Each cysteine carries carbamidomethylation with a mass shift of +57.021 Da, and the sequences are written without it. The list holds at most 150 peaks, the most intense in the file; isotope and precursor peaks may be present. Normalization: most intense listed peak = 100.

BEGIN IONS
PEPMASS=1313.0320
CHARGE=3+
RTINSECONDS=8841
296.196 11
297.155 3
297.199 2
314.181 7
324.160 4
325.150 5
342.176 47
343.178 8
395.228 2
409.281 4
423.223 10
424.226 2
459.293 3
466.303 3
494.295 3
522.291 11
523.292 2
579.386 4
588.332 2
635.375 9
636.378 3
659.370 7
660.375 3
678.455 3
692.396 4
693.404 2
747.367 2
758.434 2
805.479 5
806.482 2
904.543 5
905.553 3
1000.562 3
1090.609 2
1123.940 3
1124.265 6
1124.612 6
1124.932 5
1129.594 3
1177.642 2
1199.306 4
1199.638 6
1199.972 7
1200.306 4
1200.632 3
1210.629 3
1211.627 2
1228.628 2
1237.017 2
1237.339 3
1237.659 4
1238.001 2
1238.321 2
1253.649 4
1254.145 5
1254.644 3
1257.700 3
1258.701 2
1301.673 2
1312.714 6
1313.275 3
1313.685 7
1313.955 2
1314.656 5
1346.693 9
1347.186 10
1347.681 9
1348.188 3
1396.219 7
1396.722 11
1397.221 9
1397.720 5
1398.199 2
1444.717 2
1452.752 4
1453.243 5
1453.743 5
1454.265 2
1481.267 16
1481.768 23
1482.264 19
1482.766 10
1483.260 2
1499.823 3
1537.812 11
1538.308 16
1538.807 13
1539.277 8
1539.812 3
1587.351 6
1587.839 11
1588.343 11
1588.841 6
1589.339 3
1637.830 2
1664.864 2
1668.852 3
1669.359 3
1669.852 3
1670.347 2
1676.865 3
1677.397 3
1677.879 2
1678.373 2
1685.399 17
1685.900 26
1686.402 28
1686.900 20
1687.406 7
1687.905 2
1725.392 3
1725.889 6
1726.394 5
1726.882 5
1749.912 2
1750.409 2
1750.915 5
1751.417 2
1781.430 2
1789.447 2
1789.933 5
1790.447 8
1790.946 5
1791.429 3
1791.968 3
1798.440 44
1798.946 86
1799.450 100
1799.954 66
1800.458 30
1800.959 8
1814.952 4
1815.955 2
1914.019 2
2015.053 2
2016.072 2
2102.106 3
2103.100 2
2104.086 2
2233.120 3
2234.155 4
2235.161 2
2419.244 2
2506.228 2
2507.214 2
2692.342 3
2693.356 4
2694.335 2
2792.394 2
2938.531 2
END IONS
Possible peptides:
#1 NNIPEPVVIGIVWSSVMSTVEWNKKEELVAEQAIK (almost certain)
Error: +0.9 ppm
Share of listed intensity explained: 77%
Bonds covered: 24 of 34
Protein's organism: Mus musculus
Measured neutral mass: 3936.074 Da
Order not fixed by the main ion series: N1-I3, P6-V7, S15-V16, E21-W22, N23-K24, E27-L28, Q32-K35
Matched peaks:
296.196 int PVV
297.199 int PVV isotope
314.181 a3
324.160 b3-H2O
325.150 b3-NH3
342.176 b3
343.178 b3 isotope
409.281 int PVVI
423.223 int PEPV
424.226 int PEPV isotope
459.293 y4
466.303 int PVVIG
522.291 int PEPVV
523.292 int PEPVV isotope
579.386 int PVVIGI
588.332 y5
635.375 int PEPVVI
636.378 int PEPVVI isotope
659.370 y6
660.375 y6 isotope
747.367 b7-NH3
758.434 y7
1000.562 y9
1129.594 y10
1199.306 y32^3
1199.638 y32^3 isotope
1199.972 y32^3 2nd isotope
1200.306 y32^3 3rd isotope
1253.649 y22^2
1254.145 y22^2 isotope
1254.644 y22^2 2nd isotope
1257.700 y11
1258.701 y11 isotope
1346.693 y23^2
1347.186 y23^2 isotope
1347.681 y23^2 2nd isotope
1348.188 y23^2 3rd isotope
1396.219 y24^2
1396.722 y24^2 isotope
1397.221 y24^2 2nd isotope
1397.720 y24^2 3rd isotope
1452.752 y25^2
1453.243 y25^2 isotope
1453.743 y25^2 2nd isotope
1481.267 y26^2
1481.768 y26^2 isotope
1482.264 y26^2 2nd isotope
1482.766 y26^2 3rd isotope
1499.823 y13
1537.812 y27^2
1538.308 y27^2 isotope
1538.807 y27^2 2nd isotope
1587.351 y28^2
1676.865 y30-NH3^2
1685.399 y30^2
1685.900 y30^2 isotope
1686.402 y30^2 2nd isotope
1686.900 y30^2 3rd isotope
1749.912 y31^2
1750.409 y31^2 isotope
1750.915 y31^2 2nd isotope
1751.417 y31^2 3rd isotope
1789.447 y32-H2O^2
1789.933 y32-H2O^2 isotope
1790.447 y32-H2O^2 2nd isotope
1790.946 y32-H2O^2 3rd isotope
1798.440 y32^2
1798.946 y32^2 isotope
1799.450 y32^2 2nd isotope
1799.954 y32^2 3rd isotope
1814.952 y15
1815.955 y15 isotope
1914.019 y16
2015.053 y17
2016.072 y17 isotope
2102.106 y18
2103.100 y18 isotope
2104.086 y18 2nd isotope
2233.120 y19
2234.155 b21-H2O
2235.161 b21-H2O isotope
2419.244 y21
2506.228 y22
2507.214 y22 isotope
2692.342 y23
2693.356 y23 isotope

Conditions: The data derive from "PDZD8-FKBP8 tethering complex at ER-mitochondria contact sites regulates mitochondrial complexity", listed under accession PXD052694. The sample was taken from Mus musculus. Sample details: strain: Neuro2a; material: cells; genotype: Pdzd8-V5-TurboID knock-in; treatment: biotin; dose: 50 µM; time: 30 min; medium: DMEM complete; extract: streptavidin-enriched biotinylated peptides. The peptides result from digestion with trypsin. Data acquired on Q Exactive.